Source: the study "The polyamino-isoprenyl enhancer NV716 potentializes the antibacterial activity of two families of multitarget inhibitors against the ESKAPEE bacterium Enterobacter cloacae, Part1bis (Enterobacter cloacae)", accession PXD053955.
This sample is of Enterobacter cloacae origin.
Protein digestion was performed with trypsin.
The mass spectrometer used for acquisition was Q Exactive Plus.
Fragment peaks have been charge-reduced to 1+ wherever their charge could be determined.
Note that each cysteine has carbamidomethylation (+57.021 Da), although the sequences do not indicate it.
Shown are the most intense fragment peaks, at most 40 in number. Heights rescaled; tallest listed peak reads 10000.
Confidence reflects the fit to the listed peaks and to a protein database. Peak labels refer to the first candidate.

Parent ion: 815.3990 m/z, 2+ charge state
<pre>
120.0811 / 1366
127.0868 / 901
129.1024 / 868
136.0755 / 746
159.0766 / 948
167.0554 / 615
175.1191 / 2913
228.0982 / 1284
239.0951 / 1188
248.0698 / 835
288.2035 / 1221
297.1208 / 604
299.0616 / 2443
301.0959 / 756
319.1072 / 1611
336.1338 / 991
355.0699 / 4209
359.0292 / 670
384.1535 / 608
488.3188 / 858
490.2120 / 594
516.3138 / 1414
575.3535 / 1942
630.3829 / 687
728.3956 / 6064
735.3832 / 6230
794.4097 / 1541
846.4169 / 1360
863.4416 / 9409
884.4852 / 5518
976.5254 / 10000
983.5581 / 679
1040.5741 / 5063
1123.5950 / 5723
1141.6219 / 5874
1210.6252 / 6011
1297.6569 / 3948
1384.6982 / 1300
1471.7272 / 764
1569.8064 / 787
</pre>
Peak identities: y(8) 976.5254, y(7) 863.4416, y(6) 735.3832, y(10) 1210.6252, y(9) 1123.5950, y(11) 1297.6569, y(1) 175.1191, y(5) 575.3535, imm. F 120.0811, y(7)-NH3 846.4169, y(12) 1384.6982, b(3)-H2O 228.0982, y(2) 288.2035, b(2) 159.0766, y(4) 488.3188, int(CS) 248.0698, y(13) 1471.7272
Call: GTSSSSFLQCSSIIR [firm]
Calculated mass: 1628.7828 Da
Error: +0.4 ppm
Intensity explained: 56%
Residues whose order the peaks leave open: G1-T2, S12-I13